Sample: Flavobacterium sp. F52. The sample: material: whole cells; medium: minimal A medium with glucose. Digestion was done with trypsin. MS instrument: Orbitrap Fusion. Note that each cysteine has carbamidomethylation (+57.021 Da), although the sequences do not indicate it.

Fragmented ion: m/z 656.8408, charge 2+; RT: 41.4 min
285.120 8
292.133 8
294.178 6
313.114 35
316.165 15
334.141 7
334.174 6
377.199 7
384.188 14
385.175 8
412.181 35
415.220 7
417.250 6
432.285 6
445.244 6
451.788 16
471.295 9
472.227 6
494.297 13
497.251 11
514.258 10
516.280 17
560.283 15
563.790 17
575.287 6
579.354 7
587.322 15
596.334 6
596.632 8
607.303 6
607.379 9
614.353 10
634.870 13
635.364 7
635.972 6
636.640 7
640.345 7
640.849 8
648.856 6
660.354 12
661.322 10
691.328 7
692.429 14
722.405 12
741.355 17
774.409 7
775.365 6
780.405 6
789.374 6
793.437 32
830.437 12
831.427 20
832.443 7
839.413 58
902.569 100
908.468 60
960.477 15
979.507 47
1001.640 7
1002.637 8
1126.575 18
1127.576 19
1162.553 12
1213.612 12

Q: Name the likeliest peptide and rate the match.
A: VSFADADLSLFK, 98%

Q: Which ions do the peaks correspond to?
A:
mz,ion
294.178,y2
316.165,b3-H2O
334.141,internal FAD
334.174,b3
494.297,y4
563.790,y10²⁺
607.303,y11²⁺
607.379,y5
722.405,y6
793.437,y7
908.468,y8
979.507,y9
1126.575,y10
1127.576,y10 M+1
1213.612,y11
Probably mixed in: YQPVTFAAMEGIFHTEK (3+, m/z 656.99): y3 377.199, y4 514.258, y6 774.409, y7 831.427, y8 960.477, y10 1162.553